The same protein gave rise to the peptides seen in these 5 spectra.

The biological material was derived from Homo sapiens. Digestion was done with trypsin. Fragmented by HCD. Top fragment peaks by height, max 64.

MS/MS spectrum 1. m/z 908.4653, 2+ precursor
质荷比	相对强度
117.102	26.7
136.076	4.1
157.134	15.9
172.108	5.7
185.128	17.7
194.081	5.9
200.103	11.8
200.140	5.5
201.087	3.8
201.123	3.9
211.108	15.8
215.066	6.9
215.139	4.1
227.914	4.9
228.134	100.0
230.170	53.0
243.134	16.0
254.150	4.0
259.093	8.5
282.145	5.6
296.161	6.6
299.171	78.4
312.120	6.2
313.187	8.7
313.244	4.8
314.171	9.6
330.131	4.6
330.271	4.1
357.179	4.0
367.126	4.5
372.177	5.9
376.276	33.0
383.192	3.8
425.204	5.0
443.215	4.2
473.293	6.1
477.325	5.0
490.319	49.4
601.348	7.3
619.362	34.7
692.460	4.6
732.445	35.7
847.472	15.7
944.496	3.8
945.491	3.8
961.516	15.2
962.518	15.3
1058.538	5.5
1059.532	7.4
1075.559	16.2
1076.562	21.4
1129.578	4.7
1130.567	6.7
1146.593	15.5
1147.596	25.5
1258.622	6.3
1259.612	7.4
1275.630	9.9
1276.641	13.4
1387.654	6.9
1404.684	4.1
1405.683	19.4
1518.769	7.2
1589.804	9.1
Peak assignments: 376.276 [y(1)] | 490.319 [y(2)] | 619.362 [y(3)] | 732.445 [y(4)] | 847.472 [y(5)] | 961.516 [y(6)] | 1075.559 [y(7)] | 1146.593 [y(8)] | 1275.630 [y(9)] | 1404.684 [y(10)] | 228.134 [b(2)] | 299.171 [b(3)] | 473.293 [y(2)-17] | 601.348 [y(3)-18] | 944.496 [y(6)-17] | 1058.538 [y(7)-17] | 1129.578 [y(8)-17] | 1258.622 [y(9)-17] | 1387.654 [y(10)-17] | 211.108 [b(2)-17] | 282.145 [b(3)-17] | 200.140 [a(2)] | 157.134 [AL-28 internal] | 172.108 [QA-28 internal] | 185.128 [AL internal] | 200.103 [QA internal] | 201.087 [EA internal] | 215.139 [LE-28 internal] | 243.134 [LE internal] | 259.093 [EE internal] | 296.161 [ALE-18 internal] | 312.120 [EEA-18 internal] | 313.187 [QAL internal] | 314.171 [ALE internal] | 330.131 [EEA internal] | 357.179 [LEN internal] | 372.177 [LEE internal] | 443.215 [ALEE internal] | 230.170 [cleaved tag] | 962.518 [y(6) M+1] | 1076.562 [y(7) M+1] | 1276.641 [y(9) M+1]
Hits:
1) VQALEEANNDLENK[TMT6plex]: 0.99

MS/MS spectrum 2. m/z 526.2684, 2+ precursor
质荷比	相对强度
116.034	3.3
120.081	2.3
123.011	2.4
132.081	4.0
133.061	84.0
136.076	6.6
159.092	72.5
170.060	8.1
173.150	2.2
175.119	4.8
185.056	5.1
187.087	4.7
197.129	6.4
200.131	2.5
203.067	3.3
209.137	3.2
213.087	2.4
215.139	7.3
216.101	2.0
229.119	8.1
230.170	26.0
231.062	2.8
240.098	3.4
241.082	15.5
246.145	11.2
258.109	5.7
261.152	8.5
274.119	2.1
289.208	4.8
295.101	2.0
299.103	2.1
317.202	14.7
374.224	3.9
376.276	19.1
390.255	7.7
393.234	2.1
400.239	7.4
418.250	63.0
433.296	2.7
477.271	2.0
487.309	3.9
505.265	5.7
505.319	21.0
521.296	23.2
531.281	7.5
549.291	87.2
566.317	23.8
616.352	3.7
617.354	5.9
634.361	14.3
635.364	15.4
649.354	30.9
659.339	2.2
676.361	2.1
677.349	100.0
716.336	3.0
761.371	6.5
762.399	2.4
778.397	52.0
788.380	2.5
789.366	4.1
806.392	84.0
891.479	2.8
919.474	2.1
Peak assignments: 133.061 [y(1)] | 246.145 [y(2)] | 317.202 [b(1)] | 418.250 [b(2)] | 549.291 [b(3)] | 677.349 [b(4)] | 806.392 [b(5)] | 919.474 [b(6)] | 116.034 [y(1)-17] | 229.119 [y(2)-17] | 400.239 [b(2)-18] | 531.281 [b(3)-18] | 659.339 [b(4)-18] | 788.380 [b(5)-18] | 789.366 [b(5)-17] | 289.208 [a(1)] | 390.255 [a(2)] | 521.296 [a(3)] | 649.354 [a(4)] | 778.397 [a(5)] | 891.479 [a(6)] | 240.098 [QE-18 internal] | 258.109 [QE internal] | 230.170 [cleaved tag]
Hits:
1) [TMT6plex]-STMQELN: 0.99

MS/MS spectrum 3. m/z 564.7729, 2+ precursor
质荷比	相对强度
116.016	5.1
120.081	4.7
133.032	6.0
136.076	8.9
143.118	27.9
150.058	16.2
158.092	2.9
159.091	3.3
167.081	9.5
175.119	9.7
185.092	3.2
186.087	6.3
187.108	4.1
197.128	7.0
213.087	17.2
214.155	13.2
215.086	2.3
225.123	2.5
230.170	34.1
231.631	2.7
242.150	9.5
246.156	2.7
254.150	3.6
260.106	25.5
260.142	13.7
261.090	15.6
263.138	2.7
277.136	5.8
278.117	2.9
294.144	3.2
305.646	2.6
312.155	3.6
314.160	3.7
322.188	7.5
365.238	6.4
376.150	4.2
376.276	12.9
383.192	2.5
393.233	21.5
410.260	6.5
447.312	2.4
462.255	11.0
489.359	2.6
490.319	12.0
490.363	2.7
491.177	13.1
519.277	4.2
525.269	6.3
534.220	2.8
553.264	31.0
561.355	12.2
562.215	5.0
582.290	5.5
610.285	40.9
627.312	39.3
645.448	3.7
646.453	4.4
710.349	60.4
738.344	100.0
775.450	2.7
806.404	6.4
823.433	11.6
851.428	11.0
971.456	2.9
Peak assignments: 150.058 [y(1)] | 278.117 [y(2)] | 393.233 [b(1)] | 553.264 [b(2)] | 610.285 [b(3)] | 738.344 [b(4)] | 851.428 [b(5)] | 260.106 [y(2)-18] | 261.090 [y(2)-17] | 365.238 [a(1)] | 525.269 [a(2)] | 582.290 [a(3)] | 710.349 [a(4)] | 823.433 [a(5)] | 136.076 [Y immonium] | 230.170 [cleaved tag]
Hits:
1) [TMT6plex]-YC[Carbamidomethyl]GQLQM: 0.99

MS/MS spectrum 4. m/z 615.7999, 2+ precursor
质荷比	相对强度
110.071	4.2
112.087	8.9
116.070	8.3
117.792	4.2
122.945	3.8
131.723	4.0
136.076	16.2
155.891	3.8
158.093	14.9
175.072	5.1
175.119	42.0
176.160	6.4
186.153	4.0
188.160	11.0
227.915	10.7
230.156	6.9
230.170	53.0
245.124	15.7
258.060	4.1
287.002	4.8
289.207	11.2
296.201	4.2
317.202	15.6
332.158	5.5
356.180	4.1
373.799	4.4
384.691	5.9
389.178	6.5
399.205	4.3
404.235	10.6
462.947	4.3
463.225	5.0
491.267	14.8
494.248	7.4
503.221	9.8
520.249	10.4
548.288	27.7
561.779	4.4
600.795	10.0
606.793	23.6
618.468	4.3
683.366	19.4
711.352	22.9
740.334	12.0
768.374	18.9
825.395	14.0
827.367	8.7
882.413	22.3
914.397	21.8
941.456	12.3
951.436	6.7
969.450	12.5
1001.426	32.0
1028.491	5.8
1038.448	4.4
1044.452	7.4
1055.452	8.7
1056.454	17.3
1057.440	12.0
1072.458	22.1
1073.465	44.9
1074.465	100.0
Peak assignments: 175.119 [y(1)] | 463.225 [y(5)] | 520.249 [y(6)] | 740.334 [y(8)] | 827.367 [y(9)] | 914.397 [y(10)] | 317.202 [b(1)] | 404.235 [b(2)] | 491.267 [b(3)] | 548.288 [b(4)] | 711.352 [b(5)] | 768.374 [b(6)] | 825.395 [b(7)] | 882.413 [b(8)] | 969.450 [b(9)] | 158.093 [y(1)-17] | 245.124 [y(2)-17] | 332.158 [y(3)-17] | 389.178 [y(4)-17] | 503.221 [y(6)-17] | 951.436 [b(9)-18] | 289.207 [a(1)] | 941.456 [a(9)] | 606.793 [p-18^2] | 175.072 [SS internal] | 112.087 [R-17 immonium] | 136.076 [Y immonium] | 230.170 [cleaved tag]
Hits:
1) [TMT6plex]-SSSGYGGGSSR: 0.99

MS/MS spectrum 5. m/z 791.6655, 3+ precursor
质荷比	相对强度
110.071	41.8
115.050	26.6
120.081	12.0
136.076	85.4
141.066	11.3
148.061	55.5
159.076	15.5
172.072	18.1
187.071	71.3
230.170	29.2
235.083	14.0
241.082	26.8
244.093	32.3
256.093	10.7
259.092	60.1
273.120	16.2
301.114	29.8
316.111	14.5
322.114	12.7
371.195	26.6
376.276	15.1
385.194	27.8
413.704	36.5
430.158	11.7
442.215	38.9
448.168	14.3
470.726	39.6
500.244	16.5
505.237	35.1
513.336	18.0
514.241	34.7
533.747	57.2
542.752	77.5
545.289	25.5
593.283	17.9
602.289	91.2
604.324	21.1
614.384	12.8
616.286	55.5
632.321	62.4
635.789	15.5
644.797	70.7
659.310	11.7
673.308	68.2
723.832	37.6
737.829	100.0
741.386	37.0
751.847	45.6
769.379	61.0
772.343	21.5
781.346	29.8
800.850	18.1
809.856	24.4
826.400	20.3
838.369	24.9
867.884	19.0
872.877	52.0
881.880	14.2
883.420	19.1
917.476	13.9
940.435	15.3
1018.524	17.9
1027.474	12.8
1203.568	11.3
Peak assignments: 148.061 [y(1)] | 448.168 [y(5)] | 545.289 [b(5)] | 632.321 [b(6)] | 769.379 [b(7)] | 385.194 [b(7)^2] | 826.400 [b(8)] | 413.704 [b(8)^2] | 883.420 [b(9)] | 442.215 [b(9)^2] | 470.726 [b(10)^2] | 1027.474 [b(11)] | 514.241 [b(11)^2] | 542.752 [b(12)^2] | 616.286 [b(13)^2] | 644.797 [b(14)^2] | 673.308 [b(15)^2] | 737.829 [b(16)^2] | 781.346 [b(17)^2] | 809.856 [b(18)^2] | 838.369 [b(19)^2] | 881.880 [b(20)^2] | 259.092 [y(2)-18] | 316.111 [y(3)-18] | 430.158 [y(5)-18] | 505.237 [b(11)-18^2] | 533.747 [b(12)-18^2] | 635.789 [b(14)-18^2] | 772.343 [b(17)-18^2] | 800.850 [b(18)-18^2] | 872.877 [b(20)-18^2] | 604.324 [a(6)] | 741.386 [a(7)] | 115.050 [GG internal] | 159.076 [GE-28 internal] | 172.072 [GGG internal] | 187.071 [GE internal] | 244.093 [GGE internal] | 301.114 [GGGE internal] | 110.071 [H immonium] | 120.081 [F immonium] | 136.076 [Y immonium] | 230.170 [cleaved tag]
Hits:
1) [TMT6plex]-GGSGGSHGGGSGFGGESGGSYGGGEE: 0.99

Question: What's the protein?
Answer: Keratin, type I cytoskeletal 9 (KRT9, P35527).

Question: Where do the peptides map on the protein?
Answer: SSSGYGGGSSR (49-59), STMQELN (155-161), VQALEEANNDLENK (171-184), YCGQLQM (405-411), GGSGGSHGGGSGFGGESGGSYGGGEE (580-605).

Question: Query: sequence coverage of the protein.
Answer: 65 of the 623 residues, or 10%.